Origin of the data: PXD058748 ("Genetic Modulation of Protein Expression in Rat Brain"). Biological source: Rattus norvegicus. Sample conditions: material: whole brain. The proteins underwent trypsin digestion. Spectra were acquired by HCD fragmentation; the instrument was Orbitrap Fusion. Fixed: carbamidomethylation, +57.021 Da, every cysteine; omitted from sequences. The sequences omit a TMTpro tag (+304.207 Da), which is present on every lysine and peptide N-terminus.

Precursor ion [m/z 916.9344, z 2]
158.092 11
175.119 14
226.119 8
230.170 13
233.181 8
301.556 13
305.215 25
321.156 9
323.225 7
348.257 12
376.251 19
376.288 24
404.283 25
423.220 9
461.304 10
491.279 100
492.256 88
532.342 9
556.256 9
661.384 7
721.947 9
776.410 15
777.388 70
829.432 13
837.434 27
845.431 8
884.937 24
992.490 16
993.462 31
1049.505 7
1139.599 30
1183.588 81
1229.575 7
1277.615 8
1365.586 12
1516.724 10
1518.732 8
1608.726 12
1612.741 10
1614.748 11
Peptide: VGAEDTDGIDM(+15.99)AYR (confident)
PTMs: oxidation on M11; Mass error: -2.2 ppm; Protein match: Alanine--tRNA ligase, cytoplasmic (Aars1, P50475); Species: Rattus norvegicus
Fragment ions:
492.26	y(4)-CH4SO+
777.39	y(7)-CH4SO+
993.46	y(9)-CH4SO+
404.28	b(1)+
305.22	intact tag
884.94	precursor-CH4SO++
376.29	a(1)+
992.49	b(7)+
776.41	b(5)+
175.12	y(1)+
1365.59	y(13)-CH4SO+
158.09	y(1)-NH3+
461.30	b(2)+
532.34	b(3)+
556.26	y(4)+
321.16	y(2)-NH3+
1277.62	b(10)+
1049.51	b(8)+
661.38	b(4)+